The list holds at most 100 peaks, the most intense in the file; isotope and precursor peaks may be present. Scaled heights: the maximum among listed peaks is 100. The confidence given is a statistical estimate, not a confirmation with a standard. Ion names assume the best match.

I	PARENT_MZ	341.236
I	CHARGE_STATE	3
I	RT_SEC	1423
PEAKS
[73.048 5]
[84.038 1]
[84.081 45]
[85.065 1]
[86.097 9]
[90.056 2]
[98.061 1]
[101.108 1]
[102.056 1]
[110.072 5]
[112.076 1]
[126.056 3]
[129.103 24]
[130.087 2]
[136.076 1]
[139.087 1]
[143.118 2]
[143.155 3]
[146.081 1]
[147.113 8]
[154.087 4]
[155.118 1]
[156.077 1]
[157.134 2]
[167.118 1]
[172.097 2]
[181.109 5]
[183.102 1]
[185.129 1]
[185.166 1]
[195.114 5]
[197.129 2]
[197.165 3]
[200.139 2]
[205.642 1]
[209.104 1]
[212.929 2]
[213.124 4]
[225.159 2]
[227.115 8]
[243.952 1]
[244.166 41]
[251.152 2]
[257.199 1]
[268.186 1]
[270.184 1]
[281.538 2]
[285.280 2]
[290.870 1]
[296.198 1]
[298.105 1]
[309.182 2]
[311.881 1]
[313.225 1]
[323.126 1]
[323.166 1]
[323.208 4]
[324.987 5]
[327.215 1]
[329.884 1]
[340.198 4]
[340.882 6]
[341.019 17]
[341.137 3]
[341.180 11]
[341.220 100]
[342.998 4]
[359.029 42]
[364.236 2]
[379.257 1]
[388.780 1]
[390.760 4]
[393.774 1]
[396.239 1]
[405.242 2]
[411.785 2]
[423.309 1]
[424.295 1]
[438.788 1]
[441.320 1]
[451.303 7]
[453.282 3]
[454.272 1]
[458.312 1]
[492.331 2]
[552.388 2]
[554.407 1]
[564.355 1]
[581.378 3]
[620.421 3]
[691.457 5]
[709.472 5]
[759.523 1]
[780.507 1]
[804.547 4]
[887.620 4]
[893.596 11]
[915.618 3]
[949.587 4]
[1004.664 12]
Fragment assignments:
84.081: Imm-K-NH3
893.596: y8
86.097: Imm-L/I
227.115: y2
709.472: y6
110.072: Imm-H
390.760: y7++
915.618: b8-NH3
581.378: y5
453.282: y4
90.056: y1
552.388: b5-NH3
225.159: b2-NH3
564.355: y5-NH3
441.320: b4
313.225: b3
101.108: a1
296.198: b3-NH3
209.104: y2-H2O
424.295: b4-NH3
438.788: y8-NH3++
458.312: b8-NH3++
423.309: b4-H2O
780.507: y7
Top hit: KLAKKILHA (99%)
Theoretical neutral mass: 1020.6808 Da
Intensity explained: 22%
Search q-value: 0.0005
Species: Homo sapiens
Precursor neutral mass: 1020.686 Da

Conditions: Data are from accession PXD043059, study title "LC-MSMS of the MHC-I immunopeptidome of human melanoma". Organism(s): Homo sapiens. Conditions of this sample: extract: MHC class I immunoprecipitated peptides. A protease was not used on the sample before the peptides were measured. The measurements were made on orbitrap.